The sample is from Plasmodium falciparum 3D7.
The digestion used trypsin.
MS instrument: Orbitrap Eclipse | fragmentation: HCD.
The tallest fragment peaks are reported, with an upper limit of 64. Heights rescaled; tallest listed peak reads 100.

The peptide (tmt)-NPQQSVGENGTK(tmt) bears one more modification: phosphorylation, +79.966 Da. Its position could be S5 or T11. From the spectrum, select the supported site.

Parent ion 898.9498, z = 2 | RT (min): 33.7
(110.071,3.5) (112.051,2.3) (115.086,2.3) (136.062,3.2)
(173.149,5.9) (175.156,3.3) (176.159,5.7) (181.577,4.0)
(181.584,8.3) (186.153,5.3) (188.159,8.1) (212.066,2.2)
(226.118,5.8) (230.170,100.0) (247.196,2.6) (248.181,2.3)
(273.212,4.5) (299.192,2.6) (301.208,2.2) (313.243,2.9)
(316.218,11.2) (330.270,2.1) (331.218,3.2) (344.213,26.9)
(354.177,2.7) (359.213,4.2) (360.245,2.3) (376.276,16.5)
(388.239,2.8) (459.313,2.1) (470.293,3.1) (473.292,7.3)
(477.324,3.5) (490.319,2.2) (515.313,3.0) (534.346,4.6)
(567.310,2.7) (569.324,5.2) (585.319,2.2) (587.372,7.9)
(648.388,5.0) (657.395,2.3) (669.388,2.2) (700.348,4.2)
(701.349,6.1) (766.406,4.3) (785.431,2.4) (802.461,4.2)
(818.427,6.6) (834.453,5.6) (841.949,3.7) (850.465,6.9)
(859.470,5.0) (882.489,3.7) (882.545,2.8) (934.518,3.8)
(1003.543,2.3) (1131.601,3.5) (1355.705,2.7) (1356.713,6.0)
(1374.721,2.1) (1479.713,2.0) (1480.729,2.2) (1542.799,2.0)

When tested against y3 at 534.346, y4 at 648.388 and y6 at 834.453, the placement at S5 holds and the placement at T11 does not. The location is S5: (tmt)-NPQQS(ph)VGENGTK(tmt).

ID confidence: 0.99
Assignments:
376.276 → y1
477.324 → y2
534.346 → y3
648.388 → y4
834.453 → y6
344.213 → b1
569.324 → b3
459.313 → y2-H2O
1355.705 → y11-H3PO4
766.406 → b5-H3PO4
316.218 → a1
354.177 → int PQQ
230.170 → cleaved tag